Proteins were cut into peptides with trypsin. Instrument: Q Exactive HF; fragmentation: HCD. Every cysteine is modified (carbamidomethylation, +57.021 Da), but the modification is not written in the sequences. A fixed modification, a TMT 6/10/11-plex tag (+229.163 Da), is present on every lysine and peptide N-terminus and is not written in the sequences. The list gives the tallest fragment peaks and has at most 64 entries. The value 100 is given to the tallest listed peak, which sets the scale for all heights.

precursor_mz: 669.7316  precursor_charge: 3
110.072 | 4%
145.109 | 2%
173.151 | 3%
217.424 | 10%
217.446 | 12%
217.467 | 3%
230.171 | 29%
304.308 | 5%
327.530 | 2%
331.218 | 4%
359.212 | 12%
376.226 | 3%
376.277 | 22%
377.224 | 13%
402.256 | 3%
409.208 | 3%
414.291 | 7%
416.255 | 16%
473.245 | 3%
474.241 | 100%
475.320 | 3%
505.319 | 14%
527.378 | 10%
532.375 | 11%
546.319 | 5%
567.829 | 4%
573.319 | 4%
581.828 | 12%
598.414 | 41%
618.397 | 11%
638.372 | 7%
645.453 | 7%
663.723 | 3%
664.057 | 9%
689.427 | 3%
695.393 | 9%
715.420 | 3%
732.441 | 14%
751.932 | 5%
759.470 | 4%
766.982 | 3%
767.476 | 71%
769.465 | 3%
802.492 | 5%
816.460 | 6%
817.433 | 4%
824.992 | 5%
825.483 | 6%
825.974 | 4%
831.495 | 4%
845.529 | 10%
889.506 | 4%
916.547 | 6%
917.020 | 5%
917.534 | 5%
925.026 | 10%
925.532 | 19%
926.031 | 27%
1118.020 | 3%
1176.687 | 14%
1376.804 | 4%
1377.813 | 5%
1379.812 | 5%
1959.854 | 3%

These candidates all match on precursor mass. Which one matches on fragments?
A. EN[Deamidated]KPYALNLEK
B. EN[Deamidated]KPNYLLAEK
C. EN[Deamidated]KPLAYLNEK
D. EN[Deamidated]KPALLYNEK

A (EN[Deamidated]KPYALNLEK). Series b and y, matched ions: 18 for A, 12 for B, 13 for C and 11 for D.

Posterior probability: 99%
Fragment annotation: 376.277: y1 | 505.319: y2 | 618.397: y3 | 732.441: y4 | 845.529: y5 | 1176.687: y8 | 767.476: y9 2+ | 824.992: y10 2+ | 359.212: b1 | 474.241: b2 | 831.495: b3 | 416.255: b3 2+ | 546.319: b5 2+ | 581.828: b6 2+ | 638.372: b7 2+ | 695.393: b8 2+ | 751.932: b9 2+ | 816.460: b10 2+ | 715.420: y4-NH3 | 573.319: b6-NH3 2+ | 331.218: a1 | 663.723: precursor-H2O 3+ | 664.057: precursor-NH3 3+ | 230.171: whole tag